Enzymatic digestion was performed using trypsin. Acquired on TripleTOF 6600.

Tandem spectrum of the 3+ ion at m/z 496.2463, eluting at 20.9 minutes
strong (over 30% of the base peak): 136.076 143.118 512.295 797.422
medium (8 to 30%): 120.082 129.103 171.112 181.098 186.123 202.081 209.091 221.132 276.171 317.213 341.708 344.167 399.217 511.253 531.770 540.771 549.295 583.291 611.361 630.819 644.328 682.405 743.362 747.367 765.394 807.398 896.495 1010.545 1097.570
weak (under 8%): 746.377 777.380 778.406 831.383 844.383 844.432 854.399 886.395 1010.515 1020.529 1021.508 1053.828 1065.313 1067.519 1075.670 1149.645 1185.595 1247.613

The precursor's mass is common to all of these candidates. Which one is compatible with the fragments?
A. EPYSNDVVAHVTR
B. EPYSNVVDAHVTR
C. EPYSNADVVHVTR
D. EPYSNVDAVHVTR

The peptide is EPYSNVDAVHVTR (D).

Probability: 0.99
Assigned peaks: 276.171 -> y2+ +TR | 512.295 -> y4+ +HV | 611.361 -> y5+ +V | 682.405 -> y6+ +A | 341.708 -> y6++ | 797.422 -> y7+ +D | 399.217 -> y7++ | 896.495 -> y8+ +V | 1010.545 -> y9+ +N | 1097.570 -> y10+ +S | 549.295 -> y10++ | 630.819 -> y11++ +Y | 540.771 -> y10-NH3++ | 209.091 -> b2-H2O+ | 143.118 -> internal AV-CO | 171.112 -> internal AV | 202.081 -> internal SN | 136.076 -> immonium Y